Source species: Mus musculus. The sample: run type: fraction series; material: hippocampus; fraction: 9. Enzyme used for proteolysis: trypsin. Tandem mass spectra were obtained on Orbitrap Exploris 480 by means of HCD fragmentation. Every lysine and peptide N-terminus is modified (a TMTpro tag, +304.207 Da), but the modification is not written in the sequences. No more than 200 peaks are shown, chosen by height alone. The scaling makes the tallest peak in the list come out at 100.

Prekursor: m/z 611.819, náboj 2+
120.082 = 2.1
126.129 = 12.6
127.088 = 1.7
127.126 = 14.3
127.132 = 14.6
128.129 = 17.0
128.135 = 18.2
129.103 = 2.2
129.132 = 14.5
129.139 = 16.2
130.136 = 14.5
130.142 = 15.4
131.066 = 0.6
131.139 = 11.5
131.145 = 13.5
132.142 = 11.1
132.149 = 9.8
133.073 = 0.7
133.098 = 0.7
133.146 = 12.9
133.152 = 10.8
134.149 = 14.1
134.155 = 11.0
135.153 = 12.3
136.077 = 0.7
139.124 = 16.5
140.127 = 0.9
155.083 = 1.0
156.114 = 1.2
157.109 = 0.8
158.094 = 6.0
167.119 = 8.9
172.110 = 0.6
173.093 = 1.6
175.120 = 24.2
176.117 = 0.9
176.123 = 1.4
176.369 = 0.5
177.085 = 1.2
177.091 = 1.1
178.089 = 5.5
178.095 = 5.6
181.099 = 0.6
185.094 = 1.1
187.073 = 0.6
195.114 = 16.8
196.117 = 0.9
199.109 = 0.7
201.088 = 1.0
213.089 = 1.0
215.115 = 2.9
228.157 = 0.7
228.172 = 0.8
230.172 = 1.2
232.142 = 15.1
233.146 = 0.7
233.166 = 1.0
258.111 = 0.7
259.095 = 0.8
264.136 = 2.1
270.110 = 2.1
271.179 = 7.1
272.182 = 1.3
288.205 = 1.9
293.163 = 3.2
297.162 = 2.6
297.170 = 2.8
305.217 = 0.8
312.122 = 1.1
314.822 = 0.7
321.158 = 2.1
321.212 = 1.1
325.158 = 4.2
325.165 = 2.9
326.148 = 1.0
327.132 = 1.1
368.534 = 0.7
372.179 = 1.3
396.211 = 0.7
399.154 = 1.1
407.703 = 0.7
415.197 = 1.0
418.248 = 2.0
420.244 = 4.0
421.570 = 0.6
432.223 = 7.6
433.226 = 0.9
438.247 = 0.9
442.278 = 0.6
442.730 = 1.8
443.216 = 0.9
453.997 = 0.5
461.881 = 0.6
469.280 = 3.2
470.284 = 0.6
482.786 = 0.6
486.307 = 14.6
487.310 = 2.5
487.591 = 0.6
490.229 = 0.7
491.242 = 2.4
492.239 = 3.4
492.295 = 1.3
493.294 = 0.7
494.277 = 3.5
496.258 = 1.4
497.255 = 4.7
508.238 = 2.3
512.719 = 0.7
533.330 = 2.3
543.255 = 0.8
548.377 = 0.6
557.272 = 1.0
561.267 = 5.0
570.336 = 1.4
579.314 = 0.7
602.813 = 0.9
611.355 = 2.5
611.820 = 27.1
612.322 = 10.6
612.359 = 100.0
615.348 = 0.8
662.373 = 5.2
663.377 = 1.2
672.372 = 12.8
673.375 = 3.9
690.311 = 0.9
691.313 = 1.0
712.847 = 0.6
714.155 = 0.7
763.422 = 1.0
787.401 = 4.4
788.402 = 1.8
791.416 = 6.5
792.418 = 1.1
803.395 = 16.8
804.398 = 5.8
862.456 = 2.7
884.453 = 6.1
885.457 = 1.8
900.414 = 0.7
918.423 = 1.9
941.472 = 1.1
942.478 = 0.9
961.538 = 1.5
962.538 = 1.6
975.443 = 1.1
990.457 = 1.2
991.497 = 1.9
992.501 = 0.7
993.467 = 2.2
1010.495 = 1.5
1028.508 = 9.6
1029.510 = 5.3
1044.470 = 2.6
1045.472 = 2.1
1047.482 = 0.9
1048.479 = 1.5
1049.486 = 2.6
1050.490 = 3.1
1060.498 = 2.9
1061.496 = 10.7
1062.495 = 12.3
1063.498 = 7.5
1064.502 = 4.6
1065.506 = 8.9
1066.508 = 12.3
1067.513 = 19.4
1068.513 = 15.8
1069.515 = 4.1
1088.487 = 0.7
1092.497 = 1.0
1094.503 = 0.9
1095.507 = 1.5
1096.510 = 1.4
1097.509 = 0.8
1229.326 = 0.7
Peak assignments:
| m/z | ion |
|---|---|
| 175.120 | y1 +R |
| 232.142 | y2 +G |
| 432.223 | y4 +AE |
| 561.267 | y5 +E |
| 690.311 | y6 +E |
| 803.395 | y7 +L |
| 420.244 | b1 +D |
| 533.330 | b2 +L |
| 662.373 | b3 +E |
| 791.416 | b4 +E |
| 862.456 | b5 +A |
| 991.497 | b6 +E |
| 157.109 | y1-H2O |
| 158.094 | y1-NH3 |
| 215.115 | y2-NH3 |
| 415.197 | y4-NH3 |
| 543.255 | y5-H2O |
| 763.422 | a4 |
| 602.813 | parent-H2O++ |
| 611.820 | parent++ |
| 258.111 | internal AEG |
| 372.179 | internal LEE |
| 443.216 | internal LEEA |
| 305.217 | tag ion |
| 126.129 | reporter |
| 127.126 | reporter |
| 127.132 | reporter |
| 128.129 | reporter |
| 128.135 | reporter |
| 129.132 | reporter |
| 129.139 | reporter |
| 130.136 | reporter |
| 130.142 | reporter |
| 131.139 | reporter |
| 131.145 | reporter |
| 132.142 | reporter |
| 132.149 | reporter |
| 133.146 | reporter |
| 133.152 | reporter |
| 134.149 | reporter |
| 134.155 | reporter |
| 135.153 | reporter |
| 176.123 | y1 13C |
| 233.146 | y2 13C |
| 433.226 | y4 13C |
| 612.322 | parent++ 13C |
| 663.377 | b3 13C |
| 792.418 | b4 13C |
| 804.398 | y7 13C |
| 992.501 | b6 13C |
Proposed peptide: DLEEAEGR 0.99
Modifications: only the fixed ones; Calculated monoisotopic mass: 1221.6162 Da; Intensity explained: 47%; Bonds covered: 7 of 7; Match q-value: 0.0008; Source protein: Delta-1-pyrroline-5-carboxylate synthase (Aldh18a1, Q9Z110); Location: 410-417; Protein's organism: Mus musculus; Measured neutral mass: 1221.623 Da; Order not fixed by the main ion series: none